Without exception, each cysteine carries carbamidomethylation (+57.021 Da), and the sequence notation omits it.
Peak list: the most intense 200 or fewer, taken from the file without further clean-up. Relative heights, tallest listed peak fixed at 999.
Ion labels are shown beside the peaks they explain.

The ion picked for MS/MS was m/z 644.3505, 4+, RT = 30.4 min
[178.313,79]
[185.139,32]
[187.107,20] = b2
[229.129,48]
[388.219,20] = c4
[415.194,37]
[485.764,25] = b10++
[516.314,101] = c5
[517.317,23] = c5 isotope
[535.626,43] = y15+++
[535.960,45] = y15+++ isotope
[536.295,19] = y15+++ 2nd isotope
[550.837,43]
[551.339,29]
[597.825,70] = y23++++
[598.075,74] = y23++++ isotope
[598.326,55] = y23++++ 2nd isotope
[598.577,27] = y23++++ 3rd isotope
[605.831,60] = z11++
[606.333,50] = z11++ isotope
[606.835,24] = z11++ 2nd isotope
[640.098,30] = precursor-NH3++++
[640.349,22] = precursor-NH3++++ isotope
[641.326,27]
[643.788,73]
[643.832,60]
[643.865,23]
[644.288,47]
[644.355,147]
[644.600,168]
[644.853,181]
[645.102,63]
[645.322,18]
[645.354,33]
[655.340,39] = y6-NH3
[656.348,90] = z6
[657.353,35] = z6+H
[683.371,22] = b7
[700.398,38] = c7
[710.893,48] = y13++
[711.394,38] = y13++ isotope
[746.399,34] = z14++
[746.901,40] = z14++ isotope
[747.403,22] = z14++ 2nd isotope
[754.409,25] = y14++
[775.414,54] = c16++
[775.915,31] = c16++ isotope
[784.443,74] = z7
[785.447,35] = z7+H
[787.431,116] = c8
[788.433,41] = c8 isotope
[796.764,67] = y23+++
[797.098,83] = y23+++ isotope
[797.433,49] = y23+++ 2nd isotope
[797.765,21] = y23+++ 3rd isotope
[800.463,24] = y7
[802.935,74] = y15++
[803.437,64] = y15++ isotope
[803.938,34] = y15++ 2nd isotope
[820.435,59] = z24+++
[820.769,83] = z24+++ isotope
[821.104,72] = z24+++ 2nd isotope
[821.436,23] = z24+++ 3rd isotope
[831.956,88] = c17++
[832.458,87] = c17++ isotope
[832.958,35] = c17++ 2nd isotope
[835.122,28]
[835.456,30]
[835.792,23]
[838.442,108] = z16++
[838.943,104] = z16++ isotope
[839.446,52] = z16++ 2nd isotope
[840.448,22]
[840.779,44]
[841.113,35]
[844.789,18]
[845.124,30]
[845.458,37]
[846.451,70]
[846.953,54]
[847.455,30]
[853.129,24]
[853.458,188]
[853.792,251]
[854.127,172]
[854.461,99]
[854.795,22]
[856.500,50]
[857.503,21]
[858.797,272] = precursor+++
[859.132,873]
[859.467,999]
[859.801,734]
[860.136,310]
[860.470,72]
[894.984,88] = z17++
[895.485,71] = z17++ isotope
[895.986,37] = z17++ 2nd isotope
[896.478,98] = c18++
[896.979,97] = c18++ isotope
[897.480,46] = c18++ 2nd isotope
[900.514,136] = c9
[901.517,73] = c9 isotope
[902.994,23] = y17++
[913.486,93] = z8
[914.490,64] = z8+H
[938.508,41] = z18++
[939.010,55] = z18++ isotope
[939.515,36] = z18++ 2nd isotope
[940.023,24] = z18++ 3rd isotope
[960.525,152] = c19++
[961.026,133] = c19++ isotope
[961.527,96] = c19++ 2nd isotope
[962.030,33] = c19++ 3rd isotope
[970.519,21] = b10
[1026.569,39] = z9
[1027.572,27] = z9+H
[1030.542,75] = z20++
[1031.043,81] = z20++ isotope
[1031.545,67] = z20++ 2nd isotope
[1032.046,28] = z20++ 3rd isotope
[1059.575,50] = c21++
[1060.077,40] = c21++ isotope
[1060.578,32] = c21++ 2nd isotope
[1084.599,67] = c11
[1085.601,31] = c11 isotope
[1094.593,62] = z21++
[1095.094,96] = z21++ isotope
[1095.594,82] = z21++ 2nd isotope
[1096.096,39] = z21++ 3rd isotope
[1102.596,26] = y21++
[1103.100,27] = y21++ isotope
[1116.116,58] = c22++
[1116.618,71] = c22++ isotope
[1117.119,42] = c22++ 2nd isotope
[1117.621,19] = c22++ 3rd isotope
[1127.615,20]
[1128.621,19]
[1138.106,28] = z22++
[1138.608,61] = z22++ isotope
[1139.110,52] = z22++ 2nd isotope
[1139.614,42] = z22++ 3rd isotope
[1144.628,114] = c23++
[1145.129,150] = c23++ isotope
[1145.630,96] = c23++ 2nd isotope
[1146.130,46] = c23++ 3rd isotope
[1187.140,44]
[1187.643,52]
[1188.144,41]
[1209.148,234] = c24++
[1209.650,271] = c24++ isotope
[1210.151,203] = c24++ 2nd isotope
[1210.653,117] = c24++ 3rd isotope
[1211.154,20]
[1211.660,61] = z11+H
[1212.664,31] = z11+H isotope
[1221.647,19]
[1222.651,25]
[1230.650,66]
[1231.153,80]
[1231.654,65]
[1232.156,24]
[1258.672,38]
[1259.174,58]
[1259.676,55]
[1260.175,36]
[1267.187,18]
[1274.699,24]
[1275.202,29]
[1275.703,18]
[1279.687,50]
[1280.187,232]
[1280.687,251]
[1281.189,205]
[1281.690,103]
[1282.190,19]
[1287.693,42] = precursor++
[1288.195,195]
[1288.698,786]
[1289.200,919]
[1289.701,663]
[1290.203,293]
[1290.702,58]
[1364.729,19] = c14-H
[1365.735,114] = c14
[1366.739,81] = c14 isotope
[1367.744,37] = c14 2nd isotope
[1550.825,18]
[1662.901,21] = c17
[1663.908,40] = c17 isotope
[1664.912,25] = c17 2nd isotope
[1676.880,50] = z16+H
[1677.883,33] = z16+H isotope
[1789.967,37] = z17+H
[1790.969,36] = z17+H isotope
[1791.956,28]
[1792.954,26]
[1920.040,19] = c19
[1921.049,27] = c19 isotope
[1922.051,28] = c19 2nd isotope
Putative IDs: {"VSPSKSPSLSPSPPSPLEKTPLGER": 0.99}
Modified residues: none | Elemental formula: C113H188N30O38 | Precursor error: +1.1 ppm | Backbone bonds with an ion: 20 of 24 | Order not shown by the fragments: S6-P7, S15-P16, T20-P21

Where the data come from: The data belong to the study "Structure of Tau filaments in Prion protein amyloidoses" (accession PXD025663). The specimen is from Homo sapiens. Conditions of this sample: material: frontal cortex; clinical group: Alzheimer disease; extract: sarkosyl-insoluble Tau fraction. Enzyme: trypsin. Spectra from Orbitrap Fusion Lumos, fragmentation method EThcD.